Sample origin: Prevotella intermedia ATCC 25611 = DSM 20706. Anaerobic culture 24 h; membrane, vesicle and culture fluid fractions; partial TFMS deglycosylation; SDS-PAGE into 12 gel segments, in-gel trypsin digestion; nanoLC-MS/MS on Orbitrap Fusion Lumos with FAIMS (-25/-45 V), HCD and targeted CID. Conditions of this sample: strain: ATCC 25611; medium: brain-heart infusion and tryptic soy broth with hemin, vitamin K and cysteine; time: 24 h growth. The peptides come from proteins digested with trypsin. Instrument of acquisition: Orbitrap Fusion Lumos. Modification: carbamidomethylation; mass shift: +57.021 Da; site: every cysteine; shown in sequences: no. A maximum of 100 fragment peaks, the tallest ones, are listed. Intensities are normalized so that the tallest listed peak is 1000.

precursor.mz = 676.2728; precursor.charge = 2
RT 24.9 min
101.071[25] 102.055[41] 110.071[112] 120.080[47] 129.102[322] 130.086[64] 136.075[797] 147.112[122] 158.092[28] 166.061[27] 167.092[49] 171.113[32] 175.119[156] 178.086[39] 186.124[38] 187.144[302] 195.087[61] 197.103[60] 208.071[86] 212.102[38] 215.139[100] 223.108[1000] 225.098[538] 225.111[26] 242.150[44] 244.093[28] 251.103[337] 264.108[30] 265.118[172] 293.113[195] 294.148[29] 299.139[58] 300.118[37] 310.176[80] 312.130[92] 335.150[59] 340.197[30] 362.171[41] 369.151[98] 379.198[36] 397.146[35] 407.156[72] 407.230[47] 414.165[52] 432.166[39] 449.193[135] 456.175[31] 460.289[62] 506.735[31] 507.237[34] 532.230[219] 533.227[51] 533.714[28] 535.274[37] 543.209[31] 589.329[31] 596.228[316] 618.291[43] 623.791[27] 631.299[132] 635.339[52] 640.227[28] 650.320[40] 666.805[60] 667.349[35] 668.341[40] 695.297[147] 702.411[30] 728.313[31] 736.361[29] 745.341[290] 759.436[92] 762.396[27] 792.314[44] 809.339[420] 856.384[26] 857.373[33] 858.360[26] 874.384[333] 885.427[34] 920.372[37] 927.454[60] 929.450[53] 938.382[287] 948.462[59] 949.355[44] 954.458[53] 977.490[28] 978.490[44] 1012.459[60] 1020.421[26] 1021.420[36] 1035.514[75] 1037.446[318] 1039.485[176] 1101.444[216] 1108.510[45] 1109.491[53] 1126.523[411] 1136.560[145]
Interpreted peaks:
| m/z | ion |
|---|---|
| 175.119 | y1 +R |
| 335.150 | y2 +C |
| 449.193 | y3 +N |
| 596.228 | y4 +M(ox) |
| 695.297 | y5 +V |
| 809.339 | y6 +N |
| 938.382 | y7 +E |
| 1101.444 | y8 +Y |
| 251.103 | b2 +SY |
| 414.165 | b3 +Y |
| 543.209 | b4 +E |
| 158.092 | y1-NH3 |
| 432.166 | y3-NH3 |
| 532.230 | y4-CH4SO |
| 631.299 | y5-CH4SO |
| 745.341 | y6-CH4SO |
| 792.314 | y6-NH3 |
| 874.384 | y7-CH4SO |
| 920.372 | y7-H2O |
| 1037.446 | y8-CH4SO |
| 640.227 | b5-NH3 |
| 223.108 | a2 |
| 407.156 | int(YEN) |
| 456.175 | int(YYE) |
| 102.055 | E immonium |
| 136.075 | Y immonium |
Candidate: SYYENVM(ox)NCR, probability 99%
PTMs: oxidation on M7
Formula: C55H82N16O20S2
Monoisotopic mass: 1350.5333 Da
Precursor error: -1.6 ppm
Matched intensity: 51%
Bond coverage: 8 of 9
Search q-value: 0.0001
Precursor neutral mass: 1350.531 Da